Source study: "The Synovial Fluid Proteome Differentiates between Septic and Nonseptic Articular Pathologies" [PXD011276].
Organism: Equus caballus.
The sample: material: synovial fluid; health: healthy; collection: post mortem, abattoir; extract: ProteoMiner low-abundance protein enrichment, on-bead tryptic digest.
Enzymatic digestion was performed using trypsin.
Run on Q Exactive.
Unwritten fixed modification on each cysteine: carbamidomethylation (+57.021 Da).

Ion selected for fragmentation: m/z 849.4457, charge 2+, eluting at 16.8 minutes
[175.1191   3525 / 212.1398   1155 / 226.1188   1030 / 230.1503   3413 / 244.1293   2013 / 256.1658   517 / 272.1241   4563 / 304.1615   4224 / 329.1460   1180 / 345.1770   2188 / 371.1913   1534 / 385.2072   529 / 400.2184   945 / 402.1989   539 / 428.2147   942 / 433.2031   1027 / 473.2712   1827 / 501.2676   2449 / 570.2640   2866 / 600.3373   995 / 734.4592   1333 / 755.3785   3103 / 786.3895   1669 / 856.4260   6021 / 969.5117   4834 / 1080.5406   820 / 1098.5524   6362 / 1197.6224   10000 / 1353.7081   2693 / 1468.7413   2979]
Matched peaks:
175.1191: y1
304.1615: y2
433.2031: y3
570.2640: y4
755.3785: y6
856.4260: y7
969.5117: y8
1098.5524: y9
1197.6224: y10
1353.7081: y12
1468.7413: y13
230.1503: b2
345.1770: b3
402.1989: b4
501.2676: b5
600.3373: b6
1080.5406: y9-H2O
212.1398: b2-H2O
473.2712: a5
244.1293: int KD
256.1658: int GVV
272.1241: int DGV
371.1913: int DGVV
385.2072: int GVVE
400.2184: int KDGV
Best candidate: TKDGVVEITGKHEER
Estimated probability: 99%
PTMs: none
Chemical formula: C71H120N22O26
Error: +1.4 ppm
Cleavages seen: 12 of 14
From protein: Heat shock protein beta-1 (HSPB1, A0A3Q2GTN6)
Residues the ladder does not order: T1-K2, G10-K11